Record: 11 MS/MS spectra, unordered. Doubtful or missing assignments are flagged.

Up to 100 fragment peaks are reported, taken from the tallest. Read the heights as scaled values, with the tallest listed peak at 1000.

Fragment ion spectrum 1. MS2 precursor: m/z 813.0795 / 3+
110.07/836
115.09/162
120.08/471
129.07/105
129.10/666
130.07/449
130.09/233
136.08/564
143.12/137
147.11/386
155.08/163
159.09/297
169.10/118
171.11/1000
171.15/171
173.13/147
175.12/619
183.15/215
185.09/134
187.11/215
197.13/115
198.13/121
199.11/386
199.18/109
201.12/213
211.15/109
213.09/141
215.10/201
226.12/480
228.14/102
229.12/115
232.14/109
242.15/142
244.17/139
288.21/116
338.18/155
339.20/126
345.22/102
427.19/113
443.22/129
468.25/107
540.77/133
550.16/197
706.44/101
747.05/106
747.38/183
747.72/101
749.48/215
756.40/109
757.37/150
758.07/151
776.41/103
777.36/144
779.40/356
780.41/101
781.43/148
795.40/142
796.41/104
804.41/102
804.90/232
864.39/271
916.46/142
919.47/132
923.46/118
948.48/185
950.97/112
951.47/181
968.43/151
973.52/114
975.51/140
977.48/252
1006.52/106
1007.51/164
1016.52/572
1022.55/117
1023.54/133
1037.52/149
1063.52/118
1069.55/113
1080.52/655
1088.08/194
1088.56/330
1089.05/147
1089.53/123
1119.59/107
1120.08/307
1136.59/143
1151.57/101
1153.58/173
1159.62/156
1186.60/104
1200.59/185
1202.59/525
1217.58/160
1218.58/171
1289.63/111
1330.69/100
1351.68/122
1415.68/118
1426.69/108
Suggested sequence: TPPQLEALQELHPYM[Oxidation]EGAQLR 90%
Interpreted peaks: 175.12: y1; 288.21: y2; 1080.52: y9; 540.77: y9^2; 1217.58: y10; 950.97: y16^2; 1007.51: y17^2; 1120.08: y19^2; 747.05: y19^3; 779.40: y20^3; 199.11: b2; 756.40: y7-CH4SO; 919.47: y8-CH4SO; 1016.52: y9-CH4SO; 1153.58: y10-CH4SO; 975.51: y17-CH4SO^2; 1088.08: y19-CH4SO^2; 171.11: a2; 339.20: internal PQL; 468.25: internal PQLE; 110.07: imm. H; 136.08: imm. Y; 951.47: y16^2 iso1; 1218.58: y10 iso1

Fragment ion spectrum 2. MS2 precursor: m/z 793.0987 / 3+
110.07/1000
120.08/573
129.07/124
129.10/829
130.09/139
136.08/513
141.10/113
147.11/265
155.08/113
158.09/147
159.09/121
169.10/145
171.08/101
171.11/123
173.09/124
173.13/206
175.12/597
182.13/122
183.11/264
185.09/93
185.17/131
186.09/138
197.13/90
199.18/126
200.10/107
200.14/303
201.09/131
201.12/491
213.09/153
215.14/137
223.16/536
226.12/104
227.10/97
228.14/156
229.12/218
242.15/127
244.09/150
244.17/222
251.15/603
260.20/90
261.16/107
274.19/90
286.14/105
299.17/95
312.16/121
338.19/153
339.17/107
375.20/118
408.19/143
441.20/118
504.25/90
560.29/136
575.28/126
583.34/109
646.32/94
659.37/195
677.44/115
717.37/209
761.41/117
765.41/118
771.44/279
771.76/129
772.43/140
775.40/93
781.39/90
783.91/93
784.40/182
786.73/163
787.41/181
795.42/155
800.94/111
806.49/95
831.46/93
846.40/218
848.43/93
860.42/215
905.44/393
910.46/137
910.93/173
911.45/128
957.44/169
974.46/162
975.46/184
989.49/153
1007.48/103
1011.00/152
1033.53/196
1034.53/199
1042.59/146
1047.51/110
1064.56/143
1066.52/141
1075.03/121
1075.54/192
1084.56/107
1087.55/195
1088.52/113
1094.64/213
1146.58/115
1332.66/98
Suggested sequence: HLSIILEKDQLIQEAAAENNK 99%
Interpreted peaks: 147.11: y1; 261.16: y2; 375.20: y3; 504.25: y4; 575.28: y5; 646.32: y6; 846.40: y8; 974.46: y9; 1087.55: y10; 251.15: b2; 338.19: b3; 677.44: b6; 806.49: b7; 129.10: y1-H2O; 130.09: y1-NH3; 957.44: y9-NH3; 223.16: a2; 110.07: imm. H; 975.46: y9 iso1

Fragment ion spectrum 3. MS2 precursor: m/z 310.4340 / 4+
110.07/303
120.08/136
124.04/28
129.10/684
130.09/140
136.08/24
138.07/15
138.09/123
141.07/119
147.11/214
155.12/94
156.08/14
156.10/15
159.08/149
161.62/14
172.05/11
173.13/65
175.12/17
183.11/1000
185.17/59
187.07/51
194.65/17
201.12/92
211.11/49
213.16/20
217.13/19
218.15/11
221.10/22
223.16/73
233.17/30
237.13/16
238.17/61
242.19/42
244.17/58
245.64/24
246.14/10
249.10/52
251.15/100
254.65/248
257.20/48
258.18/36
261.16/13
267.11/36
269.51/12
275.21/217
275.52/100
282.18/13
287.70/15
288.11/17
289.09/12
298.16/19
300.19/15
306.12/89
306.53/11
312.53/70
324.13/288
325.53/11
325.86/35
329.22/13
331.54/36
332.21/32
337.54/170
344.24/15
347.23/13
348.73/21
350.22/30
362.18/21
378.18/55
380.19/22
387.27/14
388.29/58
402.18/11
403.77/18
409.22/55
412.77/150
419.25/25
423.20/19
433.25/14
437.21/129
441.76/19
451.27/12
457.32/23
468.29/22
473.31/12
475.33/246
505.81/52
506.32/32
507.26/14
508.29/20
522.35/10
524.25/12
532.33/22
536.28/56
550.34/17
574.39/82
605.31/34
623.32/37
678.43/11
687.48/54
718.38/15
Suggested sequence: EVGEHLVSIKK 99%
Interpreted peaks: 147.11: y1; 275.21: y2; 388.29: y3; 194.65: y3^2; 475.33: y4; 238.17: y4^2; 574.39: y5; 287.70: y5^2; 687.48: y6; 344.24: y6^2; 412.77: y7^2; 275.52: y7^3; 505.81: y9^2; 337.54: y9^3; 129.10: y1-H2O; 130.09: y1-NH3; 257.20: y2-H2O; 258.18: y2-NH3; 457.32: y4-H2O; 403.77: y7-H2O^2; 468.29: y8-H2O^2; 211.11: b2-H2O; 201.12: a2; 282.18: internal LVS-H2O; 300.19: internal LVS; 306.12: internal GEH-H2O; 324.13: internal GEH; 329.22: internal SIK; 350.22: internal HLV; 362.18: internal EHL-H2O; 380.19: internal EHL; 423.20: internal VGEH; 110.07: imm. H

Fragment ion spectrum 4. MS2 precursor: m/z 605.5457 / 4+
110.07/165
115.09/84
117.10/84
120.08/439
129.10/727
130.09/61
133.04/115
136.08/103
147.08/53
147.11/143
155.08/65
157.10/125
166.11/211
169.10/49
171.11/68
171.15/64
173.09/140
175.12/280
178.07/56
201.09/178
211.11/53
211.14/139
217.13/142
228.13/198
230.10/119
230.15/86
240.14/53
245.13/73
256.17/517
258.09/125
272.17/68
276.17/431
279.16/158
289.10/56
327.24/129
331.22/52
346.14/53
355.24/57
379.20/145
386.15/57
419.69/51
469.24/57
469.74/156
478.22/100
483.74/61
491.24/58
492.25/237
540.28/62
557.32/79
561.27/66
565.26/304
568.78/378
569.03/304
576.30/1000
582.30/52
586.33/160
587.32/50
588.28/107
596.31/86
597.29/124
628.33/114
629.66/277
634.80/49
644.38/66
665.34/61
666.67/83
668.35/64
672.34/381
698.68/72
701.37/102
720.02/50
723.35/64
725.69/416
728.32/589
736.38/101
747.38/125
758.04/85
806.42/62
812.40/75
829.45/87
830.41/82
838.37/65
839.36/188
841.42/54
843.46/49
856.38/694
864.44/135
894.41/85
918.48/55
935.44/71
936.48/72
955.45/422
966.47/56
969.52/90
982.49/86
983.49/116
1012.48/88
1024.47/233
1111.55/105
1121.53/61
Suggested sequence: FPC[Carbamidomethyl]QAAARPGPDPAPEAEPERR 99%
Interpreted peaks: 175.12: y1; 331.22: y2; 166.11: y2^2; 557.32: y4; 279.16: y4^2; 379.20: y6^2; 983.49: y8; 492.25: y8^2; 576.30: y10^2; 582.30: y16^3; 629.66: y18^3; 672.34: y19^3; 725.69: y20^3; 758.04: y21^3; 568.78: y21^4; 245.13: b2; 634.80: b12^2; 668.35: y5-H2O; 966.47: y8-NH3; 483.74: y8-NH3^2; 864.44: y16-NH3^2; 728.32: b7-H2O; 491.24: b9-H2O^2; 217.13: a2; 386.15: internal PC[Carbamidomethyl]Q; 120.08: imm. F; 133.04: imm. C(cam); 569.03: y21^4 iso1

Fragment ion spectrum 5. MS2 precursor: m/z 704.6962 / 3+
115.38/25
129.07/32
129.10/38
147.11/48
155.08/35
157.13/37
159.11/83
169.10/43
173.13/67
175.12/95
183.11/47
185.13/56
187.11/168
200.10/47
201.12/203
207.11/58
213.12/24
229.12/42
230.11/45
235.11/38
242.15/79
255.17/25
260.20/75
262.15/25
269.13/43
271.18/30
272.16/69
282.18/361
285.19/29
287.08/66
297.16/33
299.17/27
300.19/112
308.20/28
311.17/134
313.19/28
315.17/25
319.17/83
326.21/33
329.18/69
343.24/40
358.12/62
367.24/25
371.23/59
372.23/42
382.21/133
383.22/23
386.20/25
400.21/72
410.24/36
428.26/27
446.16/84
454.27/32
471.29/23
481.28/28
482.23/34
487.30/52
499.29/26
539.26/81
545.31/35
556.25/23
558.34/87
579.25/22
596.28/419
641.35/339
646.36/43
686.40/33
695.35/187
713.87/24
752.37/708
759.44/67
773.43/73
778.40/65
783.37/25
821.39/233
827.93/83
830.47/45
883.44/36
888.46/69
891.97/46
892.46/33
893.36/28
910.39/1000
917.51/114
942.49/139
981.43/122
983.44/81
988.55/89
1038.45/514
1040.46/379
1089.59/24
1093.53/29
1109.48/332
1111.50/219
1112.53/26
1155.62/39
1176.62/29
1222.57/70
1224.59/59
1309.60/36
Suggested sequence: EVTQVERDPGLDSQAAQLR 90%
Interpreted peaks: 175.12: y1; 487.30: y4; 558.34: y5; 686.40: y6; 773.43: y7; 888.46: y8; 1155.62: y11; 713.87: y13^2; 778.40: y14^2; 827.93: y15^2; 891.97: y16^2; 942.49: y17^2; 229.12: b2; 271.18: y2-NH3; 883.44: y16-NH3^2; 1093.53: b10-H2O; 201.12: a2

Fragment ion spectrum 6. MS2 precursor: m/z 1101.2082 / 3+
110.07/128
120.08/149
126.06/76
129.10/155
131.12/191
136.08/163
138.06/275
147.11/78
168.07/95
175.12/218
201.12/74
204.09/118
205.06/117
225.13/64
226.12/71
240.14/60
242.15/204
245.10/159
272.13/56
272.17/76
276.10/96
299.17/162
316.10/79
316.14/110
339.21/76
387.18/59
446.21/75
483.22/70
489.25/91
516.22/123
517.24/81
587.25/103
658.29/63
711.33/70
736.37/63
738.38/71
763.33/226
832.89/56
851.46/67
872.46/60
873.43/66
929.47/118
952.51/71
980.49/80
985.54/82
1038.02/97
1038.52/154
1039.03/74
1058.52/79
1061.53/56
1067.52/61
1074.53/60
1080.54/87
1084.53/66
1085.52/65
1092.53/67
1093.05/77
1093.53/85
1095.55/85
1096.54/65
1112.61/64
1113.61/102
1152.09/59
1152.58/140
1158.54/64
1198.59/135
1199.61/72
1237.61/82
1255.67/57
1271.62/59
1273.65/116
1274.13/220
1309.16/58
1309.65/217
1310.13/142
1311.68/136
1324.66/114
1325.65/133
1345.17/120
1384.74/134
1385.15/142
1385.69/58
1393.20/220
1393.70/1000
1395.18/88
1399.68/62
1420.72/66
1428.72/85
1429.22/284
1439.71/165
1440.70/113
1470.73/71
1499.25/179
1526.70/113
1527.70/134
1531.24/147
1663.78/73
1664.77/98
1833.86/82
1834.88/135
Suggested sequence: LQGM[Oxidation]APAAGADLDKIGLHSDSQEELWMFVR 99%
Interpreted peaks: 175.12: y1; 738.38: y5; 851.46: y6; 980.49: y7; 1237.61: y9; 1324.66: y10; 1526.70: y12; 1663.78: y13; 1833.86: y15; 1038.02: y17^2; 1095.55: y18^2; 1152.09: y19^2; 1273.65: y22^2; 1309.16: y23^2; 1393.20: y25^2; 1428.72: y26^2; 242.15: b2; 299.17: b3; 446.21: b4; 517.24: b5; 1092.53: y8-NH3; 711.33: y11-H2O^2; 225.13: b2-NH3; 1274.13: b25-NH3^2; 489.25: a5; 240.14: internal APA; 276.10: internal GM[Oxidation]A; 316.14: internal M[Oxidation]AP; 483.22: internal PAAGAD; 110.07: imm. H; 120.08: imm. F; 1038.52: y17^2 iso1; 1093.53: y8-NH3 iso1; 1152.58: y19^2 iso1; 1527.70: y12 iso1; 1664.77: y13 iso1; 1834.88: y15 iso1

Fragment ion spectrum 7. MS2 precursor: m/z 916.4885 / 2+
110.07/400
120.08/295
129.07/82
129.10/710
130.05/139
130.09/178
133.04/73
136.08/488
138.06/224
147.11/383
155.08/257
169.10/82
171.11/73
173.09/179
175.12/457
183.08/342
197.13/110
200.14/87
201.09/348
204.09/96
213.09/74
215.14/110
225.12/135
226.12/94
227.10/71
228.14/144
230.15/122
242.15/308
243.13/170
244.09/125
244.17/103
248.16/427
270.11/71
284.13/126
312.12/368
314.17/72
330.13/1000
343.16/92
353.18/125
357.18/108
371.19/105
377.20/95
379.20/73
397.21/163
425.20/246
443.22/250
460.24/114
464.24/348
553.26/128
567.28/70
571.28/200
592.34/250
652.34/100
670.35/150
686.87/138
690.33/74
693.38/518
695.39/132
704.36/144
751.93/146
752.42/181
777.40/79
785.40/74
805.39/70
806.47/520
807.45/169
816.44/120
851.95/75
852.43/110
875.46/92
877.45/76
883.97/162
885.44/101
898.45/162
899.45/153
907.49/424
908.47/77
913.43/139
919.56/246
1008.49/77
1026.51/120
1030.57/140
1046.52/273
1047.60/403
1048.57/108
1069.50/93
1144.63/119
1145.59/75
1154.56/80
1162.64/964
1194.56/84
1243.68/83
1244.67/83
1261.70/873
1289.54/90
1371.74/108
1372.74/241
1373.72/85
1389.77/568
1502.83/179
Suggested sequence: EAELQVDQILTKSETK 99%
Interpreted peaks: 147.11: y1; 248.16: y2; 377.20: y3; 464.24: y4; 592.34: y5; 693.38: y6; 806.47: y7; 919.56: y8; 1047.60: y9; 1162.64: y10; 1261.70: y11; 1389.77: y12; 695.39: y12^2; 751.93: y13^2; 816.44: y14^2; 201.09: b2; 330.13: b3; 443.22: b4; 571.28: b5; 670.35: b6; 913.43: b8; 1026.51: b9; 129.10: y1-H2O; 130.09: y1-NH3; 230.15: y2-H2O; 1030.57: y9-NH3; 1144.63: y10-H2O; 1244.67: y11-NH3; 1372.74: y12-NH3; 686.87: y12-NH3^2; 807.45: y14-H2O^2; 183.08: b2-H2O; 312.12: b3-H2O; 425.20: b4-H2O; 553.26: b5-H2O; 652.34: b6-H2O; 173.09: a2; 907.49: prec-H2O^2; 197.13: internal LT-H2O; 200.14: internal QV-CO; 215.14: internal LT; 225.12: internal EL-H2O; 228.14: internal QV; 242.15: internal LQ; 243.13: internal EL; 244.09: internal DQ; 314.17: internal AEL; 343.16: internal QVD; 357.18: internal DQI

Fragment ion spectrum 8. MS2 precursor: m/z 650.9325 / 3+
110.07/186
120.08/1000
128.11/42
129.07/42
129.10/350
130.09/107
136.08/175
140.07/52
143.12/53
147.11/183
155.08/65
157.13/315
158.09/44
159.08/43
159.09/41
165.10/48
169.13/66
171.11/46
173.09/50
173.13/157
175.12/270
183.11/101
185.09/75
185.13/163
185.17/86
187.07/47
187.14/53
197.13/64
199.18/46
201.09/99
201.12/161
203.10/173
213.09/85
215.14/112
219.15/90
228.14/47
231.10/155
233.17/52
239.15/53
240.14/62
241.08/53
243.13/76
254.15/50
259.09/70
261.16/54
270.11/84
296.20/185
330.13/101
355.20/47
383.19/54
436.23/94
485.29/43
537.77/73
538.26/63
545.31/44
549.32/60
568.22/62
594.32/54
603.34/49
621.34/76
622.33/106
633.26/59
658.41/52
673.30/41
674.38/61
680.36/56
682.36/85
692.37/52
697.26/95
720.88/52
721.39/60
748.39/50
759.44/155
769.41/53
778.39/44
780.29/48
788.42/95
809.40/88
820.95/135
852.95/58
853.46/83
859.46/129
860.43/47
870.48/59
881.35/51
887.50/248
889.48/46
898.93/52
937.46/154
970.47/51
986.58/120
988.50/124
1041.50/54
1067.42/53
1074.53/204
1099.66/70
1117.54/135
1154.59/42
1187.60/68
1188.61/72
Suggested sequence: TEAEELFGETM[Oxidation]EM[Oxidation]MDR 50% / TEAEELFGETM[Oxidation]EMM[Oxidation]DR 40%
The fragments leave the site open.
Interpreted peaks under the best match: 175.12: y1; 568.22: y4; 697.26: y5; 231.10: b2; 673.30: b6; 158.09: y1-NH3; 633.26: y5-CH4SO; 881.35: y7-CH4SO; 1067.42: y9-CH4SO; 213.09: b2-H2O; 203.10: a2; 120.08: imm. F

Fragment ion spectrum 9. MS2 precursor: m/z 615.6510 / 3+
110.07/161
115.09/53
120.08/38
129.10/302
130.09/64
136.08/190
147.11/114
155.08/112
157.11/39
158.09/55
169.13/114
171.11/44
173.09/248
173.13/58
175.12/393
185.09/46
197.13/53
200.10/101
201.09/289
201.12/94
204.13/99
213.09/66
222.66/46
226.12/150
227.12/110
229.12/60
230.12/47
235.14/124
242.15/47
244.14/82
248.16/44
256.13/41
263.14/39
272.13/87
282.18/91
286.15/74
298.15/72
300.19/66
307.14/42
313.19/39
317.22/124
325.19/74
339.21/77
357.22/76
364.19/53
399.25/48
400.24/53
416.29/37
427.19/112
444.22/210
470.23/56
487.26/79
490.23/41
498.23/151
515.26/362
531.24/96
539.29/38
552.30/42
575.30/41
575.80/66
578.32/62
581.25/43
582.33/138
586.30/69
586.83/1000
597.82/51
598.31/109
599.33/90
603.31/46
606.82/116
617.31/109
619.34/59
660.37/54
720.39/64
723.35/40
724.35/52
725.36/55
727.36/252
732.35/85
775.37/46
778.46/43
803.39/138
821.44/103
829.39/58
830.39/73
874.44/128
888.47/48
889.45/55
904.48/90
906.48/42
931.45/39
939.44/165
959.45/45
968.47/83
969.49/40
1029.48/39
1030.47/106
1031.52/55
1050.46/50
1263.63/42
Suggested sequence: DKLPQPVQPDPVSHC[Carbamidomethyl]K 90%
Interpreted peaks: 147.11: y1; 307.14: y2; 531.24: y4; 727.36: y6; 364.19: y6^2; 939.44: y8; 470.23: y8^2; 1263.63: y11; 357.22: b3; 582.33: b5; 778.46: b7; 129.10: y1-H2O; 130.09: y1-NH3; 1050.46: y9-NH3; 226.12: b2-H2O; 339.21: b3-H2O; 599.33: b11-H2O^2; 110.07: imm. H

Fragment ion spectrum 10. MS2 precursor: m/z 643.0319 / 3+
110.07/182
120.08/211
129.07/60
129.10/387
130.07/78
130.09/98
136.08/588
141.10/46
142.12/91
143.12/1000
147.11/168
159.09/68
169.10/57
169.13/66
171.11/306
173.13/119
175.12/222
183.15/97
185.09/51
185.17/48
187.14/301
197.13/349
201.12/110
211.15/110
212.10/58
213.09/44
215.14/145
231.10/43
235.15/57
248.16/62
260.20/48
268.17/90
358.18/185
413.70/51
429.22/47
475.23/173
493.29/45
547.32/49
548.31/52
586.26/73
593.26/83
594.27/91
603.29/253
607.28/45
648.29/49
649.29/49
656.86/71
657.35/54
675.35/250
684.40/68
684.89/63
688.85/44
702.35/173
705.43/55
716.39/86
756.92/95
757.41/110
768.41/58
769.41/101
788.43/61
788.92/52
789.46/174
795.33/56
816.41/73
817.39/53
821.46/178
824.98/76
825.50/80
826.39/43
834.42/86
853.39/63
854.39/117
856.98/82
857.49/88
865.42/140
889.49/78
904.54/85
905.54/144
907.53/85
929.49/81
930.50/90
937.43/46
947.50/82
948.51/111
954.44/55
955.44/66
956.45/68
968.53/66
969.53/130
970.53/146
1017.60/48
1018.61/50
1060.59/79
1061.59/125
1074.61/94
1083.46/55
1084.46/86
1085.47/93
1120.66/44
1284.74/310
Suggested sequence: ITAPLM[Oxidation]PLGKTLPC[Carbamidomethyl]GLTK 99%
Interpreted peaks: 147.11: y1; 248.16: y2; 675.35: y6; 788.43: y7; 889.49: y8; 1074.61: y10; 1284.74: y12; 716.39: y13^2; 821.46: y15^2; 856.98: y16^2; 215.14: b2; 129.10: y1-H2O; 130.09: y1-NH3; 201.12: y4-NH3^2; 824.98: y16-CH4SO^2; 197.13: b2-H2O; 268.17: b3-H2O; 187.14: a2; 358.18: internal PLM[Oxidation]; 429.22: internal APLM[Oxidation]

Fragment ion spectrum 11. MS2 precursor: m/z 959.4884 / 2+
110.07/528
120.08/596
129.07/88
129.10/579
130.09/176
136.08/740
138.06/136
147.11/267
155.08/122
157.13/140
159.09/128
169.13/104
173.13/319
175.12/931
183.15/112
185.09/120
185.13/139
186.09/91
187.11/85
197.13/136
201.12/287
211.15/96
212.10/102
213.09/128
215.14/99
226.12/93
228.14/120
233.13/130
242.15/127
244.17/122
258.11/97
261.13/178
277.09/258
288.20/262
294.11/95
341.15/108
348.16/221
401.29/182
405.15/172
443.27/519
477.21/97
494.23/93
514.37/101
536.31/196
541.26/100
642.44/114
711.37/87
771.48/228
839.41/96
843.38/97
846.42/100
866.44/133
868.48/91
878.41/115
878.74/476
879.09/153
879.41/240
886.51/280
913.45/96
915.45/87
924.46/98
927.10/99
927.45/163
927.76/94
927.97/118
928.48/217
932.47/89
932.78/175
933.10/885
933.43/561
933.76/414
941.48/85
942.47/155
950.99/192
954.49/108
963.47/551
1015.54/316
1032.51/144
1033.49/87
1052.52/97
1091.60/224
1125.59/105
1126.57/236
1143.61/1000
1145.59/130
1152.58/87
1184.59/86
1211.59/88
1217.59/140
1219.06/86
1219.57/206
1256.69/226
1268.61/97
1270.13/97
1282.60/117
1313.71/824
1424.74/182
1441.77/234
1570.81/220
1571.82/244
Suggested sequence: SLM[Oxidation]EQGIQEDEQLLLR 99%
Interpreted peaks: 175.12: y1; 288.20: y2; 401.29: y3; 514.37: y4; 642.44: y5; 771.48: y6; 886.51: y7; 1015.54: y8; 1143.61: y9; 1256.69: y10; 1313.71: y11; 1441.77: y12; 1570.81: y13; 201.12: b2; 348.16: b3; 477.21: b4; 868.48: y7-H2O; 1125.59: y9-H2O; 1126.57: y9-NH3; 1424.74: y12-NH3; 541.26: b5-CH4SO; 173.13: a2; 950.99: prec-NH3^2; 405.15: internal M[Oxidation]EQ; 1571.82: y13 iso1

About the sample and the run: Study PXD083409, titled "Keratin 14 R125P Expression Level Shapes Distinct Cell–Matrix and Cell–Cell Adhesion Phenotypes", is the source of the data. organism=Homo sapiens. Sample details: material: integrin adhesion complexes from keratinocytes; time: 72 h culture; extract: DTBP-crosslinked integrin adhesion complex isolation, in-gel trypsin digestion. For digestion, trypsin was used. Instrument = Q Exactive HF.